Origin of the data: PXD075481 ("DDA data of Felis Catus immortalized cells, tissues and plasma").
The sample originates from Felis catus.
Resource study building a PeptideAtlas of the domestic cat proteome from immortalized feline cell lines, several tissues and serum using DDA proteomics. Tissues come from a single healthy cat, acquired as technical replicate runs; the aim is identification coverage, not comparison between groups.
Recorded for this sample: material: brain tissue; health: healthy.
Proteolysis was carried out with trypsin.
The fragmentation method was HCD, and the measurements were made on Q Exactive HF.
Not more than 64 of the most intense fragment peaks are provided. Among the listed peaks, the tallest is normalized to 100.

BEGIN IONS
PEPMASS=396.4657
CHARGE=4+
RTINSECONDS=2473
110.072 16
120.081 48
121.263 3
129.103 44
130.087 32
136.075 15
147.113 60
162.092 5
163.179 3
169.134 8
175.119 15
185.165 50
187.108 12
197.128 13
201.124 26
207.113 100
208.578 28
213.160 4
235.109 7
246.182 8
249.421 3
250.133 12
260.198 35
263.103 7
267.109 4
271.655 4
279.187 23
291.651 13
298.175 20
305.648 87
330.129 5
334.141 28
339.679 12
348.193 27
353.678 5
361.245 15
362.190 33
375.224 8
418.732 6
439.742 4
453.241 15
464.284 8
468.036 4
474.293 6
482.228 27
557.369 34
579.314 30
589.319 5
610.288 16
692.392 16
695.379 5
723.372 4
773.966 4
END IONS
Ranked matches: {"MRGHQLLSADVDIK": "99%"}
Molecular formula: C67H115N21O21S
Theoretical neutral mass: 1581.8297 Da
Error: +2.5 ppm
Share of listed intensity explained: 40%
Bonds covered: 9 of 13
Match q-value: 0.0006
From protein: Vesicle-fusing ATPase (NSF, A0ABI7Y1H0)
Position in protein: 516-529
Observed mass: 1581.834 Da
Stretches of unproven order: M1-H4, S8-A9
Annotation:
110.072  H immonium
129.103  y1-H2O
130.087  y1-NH3
147.113  y1
260.198  y2
305.648  b5++
330.129  int DVD
353.678  b6-NH3++
362.190  b6++
375.224  y3
418.732  b7++
453.241  b8-H2O++
474.293  y4
482.228  b4
589.319  y5
610.288  b5
695.379  a6
723.372  b6